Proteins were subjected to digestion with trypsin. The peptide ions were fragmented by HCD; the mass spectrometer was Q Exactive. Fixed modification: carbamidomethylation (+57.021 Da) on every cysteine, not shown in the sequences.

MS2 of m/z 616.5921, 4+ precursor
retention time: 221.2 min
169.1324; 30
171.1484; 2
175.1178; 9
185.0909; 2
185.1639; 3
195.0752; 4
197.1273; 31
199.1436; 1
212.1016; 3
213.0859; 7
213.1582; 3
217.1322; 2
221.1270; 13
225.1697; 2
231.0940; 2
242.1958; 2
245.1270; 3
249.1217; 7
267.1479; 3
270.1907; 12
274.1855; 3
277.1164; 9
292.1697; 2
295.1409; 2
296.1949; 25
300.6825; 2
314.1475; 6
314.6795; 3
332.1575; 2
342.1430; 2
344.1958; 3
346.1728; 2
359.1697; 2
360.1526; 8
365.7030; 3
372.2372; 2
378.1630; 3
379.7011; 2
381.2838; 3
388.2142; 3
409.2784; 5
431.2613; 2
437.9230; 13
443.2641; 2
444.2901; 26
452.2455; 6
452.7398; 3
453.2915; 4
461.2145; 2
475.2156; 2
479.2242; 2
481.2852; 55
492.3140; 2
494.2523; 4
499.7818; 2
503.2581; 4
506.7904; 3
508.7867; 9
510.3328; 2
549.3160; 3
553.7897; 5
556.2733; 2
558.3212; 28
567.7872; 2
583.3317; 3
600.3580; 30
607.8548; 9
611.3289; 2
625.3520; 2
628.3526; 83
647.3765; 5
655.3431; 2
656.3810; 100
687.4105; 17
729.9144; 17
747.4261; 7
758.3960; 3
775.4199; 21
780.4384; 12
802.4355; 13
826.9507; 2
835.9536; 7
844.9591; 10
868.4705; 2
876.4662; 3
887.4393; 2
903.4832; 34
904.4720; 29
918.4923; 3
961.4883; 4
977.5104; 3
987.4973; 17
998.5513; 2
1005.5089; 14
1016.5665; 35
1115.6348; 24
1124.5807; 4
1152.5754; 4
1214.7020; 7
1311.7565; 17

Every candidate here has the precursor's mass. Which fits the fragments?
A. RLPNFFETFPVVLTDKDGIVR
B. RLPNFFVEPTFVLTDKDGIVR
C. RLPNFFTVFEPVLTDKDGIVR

A

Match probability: 0.99
Identified fragments: 656.38 y12(2+), 628.35 b5, 481.29 b4, 1016.57 y9, 903.48 y8, 197.13 PV internal, 169.13 PV-28 internal, 600.36 a5, 558.32 y10(2+), 444.29 y4, 296.19 PVV internal, 1115.63 y10, 775.42 b6, 687.41 y6, 1311.76 y12, 729.91 y13(2+), 987.50 b8-18, 1005.51 b8, 221.13 TF-28 internal, 437.92 y12(3+), 802.44 y7, 780.44 y14(2+), 270.19 b2, 844.96 y15(2+), 607.85 y11(2+), 277.12 FE internal, 175.12 y1, 508.79 y9(2+), 360.15 FET-18 internal, 213.09 ET-18 internal, 747.43 a6, 249.12 TF internal, 835.95 y15-18(2+), 1214.70 y11, 452.25 y8(2+), 409.28 PVVL internal, 647.38 y12-18(2+), 494.25 b8-18(2+), 453.29 a4, 1152.58 b9, 503.26 b8(2+), 1124.58 a9, 344.20 FPV internal, 267.15 FF-28 internal, 314.68 b5(2+), 185.16 VL-28 internal, 549.32 y10-18(2+), 245.13 FP internal, 378.16 FET internal, 977.51 a8, 388.21 b6(2+), 274.19 y2, 918.49 y16(2+), 213.16 VL internal, 212.10 PN internal, 758.40 b6-17, 231.09 ET internal, 625.35 PVVLTD internal, 242.20 a2, 567.79 b9-18(2+), 217.13 FP-28 internal, 443.26 FPVV internal, 295.14 FF internal, 611.33 b5-17, 475.22 ETFP internal, 359.17 PNF internal, 171.15 VV-28 internal, 379.70 b6-17(2+), 998.55 y9-18, 887.44 b7-17, 499.78 y9-18(2+), 346.17 TFP internal, 199.14 VV internal